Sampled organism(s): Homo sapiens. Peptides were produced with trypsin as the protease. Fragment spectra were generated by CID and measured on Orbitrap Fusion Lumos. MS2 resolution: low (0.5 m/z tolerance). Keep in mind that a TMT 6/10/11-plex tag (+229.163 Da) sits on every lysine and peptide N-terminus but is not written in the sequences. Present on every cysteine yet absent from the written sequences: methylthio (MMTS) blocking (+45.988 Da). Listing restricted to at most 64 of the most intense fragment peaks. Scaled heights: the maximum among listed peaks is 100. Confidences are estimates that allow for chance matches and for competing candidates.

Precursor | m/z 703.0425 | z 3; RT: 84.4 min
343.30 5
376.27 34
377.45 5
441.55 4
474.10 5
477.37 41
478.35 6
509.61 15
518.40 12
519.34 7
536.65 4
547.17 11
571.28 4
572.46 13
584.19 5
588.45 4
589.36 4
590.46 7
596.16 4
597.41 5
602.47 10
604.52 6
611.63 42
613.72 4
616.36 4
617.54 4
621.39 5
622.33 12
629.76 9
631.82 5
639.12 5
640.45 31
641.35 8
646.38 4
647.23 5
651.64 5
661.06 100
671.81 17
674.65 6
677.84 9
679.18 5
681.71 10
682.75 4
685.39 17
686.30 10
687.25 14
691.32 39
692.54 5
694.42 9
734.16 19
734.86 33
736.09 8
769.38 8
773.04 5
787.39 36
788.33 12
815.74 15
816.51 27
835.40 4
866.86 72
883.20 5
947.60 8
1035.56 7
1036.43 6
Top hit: NEFSQTVGEVFYTK - probable
Molecular formula: C91[13C]8H149N19[15N]2O29
Precursor mass error: +0.8 ppm
Matched intensity: 57%
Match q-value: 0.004
From protein: Choline transporter-like protein 4 (SLC44A4, Q53GD3)
Organism: Homo sapiens
Annotation: 376.27 [y1+]; 477.37 [y2+]; 640.45 [y3+]; 787.39 [y4+]; 835.40 [b5+]; 1035.56 [b7+]; 518.40 [b7++]; 547.17 [b8++]; 611.63 [b9++]; 661.06 [b10++]; 734.86 [b11++]; 815.74 [b12++]; 866.86 [b13++]; 622.33 [y3-H2O+]; 602.47 [b9-H2O++ or b3-H2O+]; 377.45 [y1+ isotope]; 478.35 [y2+ isotope]; 641.35 [y3+ isotope]; 788.33 [y4+ isotope]; 1036.43 [b7+ isotope]